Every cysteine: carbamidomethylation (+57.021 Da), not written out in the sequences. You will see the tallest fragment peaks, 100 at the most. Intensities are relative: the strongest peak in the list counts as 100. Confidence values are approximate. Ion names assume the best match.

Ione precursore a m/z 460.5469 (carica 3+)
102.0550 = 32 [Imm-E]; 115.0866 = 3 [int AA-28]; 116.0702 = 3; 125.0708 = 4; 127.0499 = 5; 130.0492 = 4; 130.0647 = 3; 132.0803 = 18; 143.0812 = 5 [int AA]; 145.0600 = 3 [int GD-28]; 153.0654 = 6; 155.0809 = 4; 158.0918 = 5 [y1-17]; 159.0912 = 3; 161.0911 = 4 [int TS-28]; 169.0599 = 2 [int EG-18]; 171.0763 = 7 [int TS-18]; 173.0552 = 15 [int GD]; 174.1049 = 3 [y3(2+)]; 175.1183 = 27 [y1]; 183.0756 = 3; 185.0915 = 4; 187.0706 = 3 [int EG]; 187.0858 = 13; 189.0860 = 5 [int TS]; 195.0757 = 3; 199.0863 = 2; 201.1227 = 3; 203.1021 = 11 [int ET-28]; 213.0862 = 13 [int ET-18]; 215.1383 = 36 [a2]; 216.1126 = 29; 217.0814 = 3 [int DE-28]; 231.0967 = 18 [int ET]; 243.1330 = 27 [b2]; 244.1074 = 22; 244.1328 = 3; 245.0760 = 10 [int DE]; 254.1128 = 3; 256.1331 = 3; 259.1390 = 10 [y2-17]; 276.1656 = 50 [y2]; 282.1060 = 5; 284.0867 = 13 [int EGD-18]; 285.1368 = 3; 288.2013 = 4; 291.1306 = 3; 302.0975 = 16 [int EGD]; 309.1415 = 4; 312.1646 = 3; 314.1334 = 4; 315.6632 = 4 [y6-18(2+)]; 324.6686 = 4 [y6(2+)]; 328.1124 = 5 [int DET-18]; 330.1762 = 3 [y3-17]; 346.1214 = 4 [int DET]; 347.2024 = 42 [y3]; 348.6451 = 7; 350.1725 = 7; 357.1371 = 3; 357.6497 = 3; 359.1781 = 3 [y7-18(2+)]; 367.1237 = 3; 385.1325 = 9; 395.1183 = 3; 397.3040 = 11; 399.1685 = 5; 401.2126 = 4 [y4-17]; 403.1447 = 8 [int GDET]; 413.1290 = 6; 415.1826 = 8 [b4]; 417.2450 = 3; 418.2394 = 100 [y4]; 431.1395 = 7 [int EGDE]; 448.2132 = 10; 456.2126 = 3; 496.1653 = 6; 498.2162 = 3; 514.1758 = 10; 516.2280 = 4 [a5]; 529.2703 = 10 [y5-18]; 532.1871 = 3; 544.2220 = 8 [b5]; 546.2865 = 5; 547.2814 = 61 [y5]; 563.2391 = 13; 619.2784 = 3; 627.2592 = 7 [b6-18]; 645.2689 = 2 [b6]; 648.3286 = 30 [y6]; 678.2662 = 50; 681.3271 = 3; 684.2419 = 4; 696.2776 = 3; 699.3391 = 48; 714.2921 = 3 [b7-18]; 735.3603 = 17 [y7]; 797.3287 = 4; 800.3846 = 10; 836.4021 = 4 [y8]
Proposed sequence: IEGDETSTEAATR
Estimated confidence: confident, 99%
Mods: none; From protein: DNA-directed RNA polymerases I, II, and III subunit RPABC3 (POLR2H, P52434); Position in protein: 99-111; Measured neutral mass: 1378.619 Da; Order not shown by the fragments: I1-E2, G3-D4

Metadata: Sample from Homo sapiens. Conditions of this sample: material: colorectal tissue, microdissected cells (FFPE); clinical group: cancer. The protein sample was treated with trypsin for digestion. Note that fragmentation was by HCD.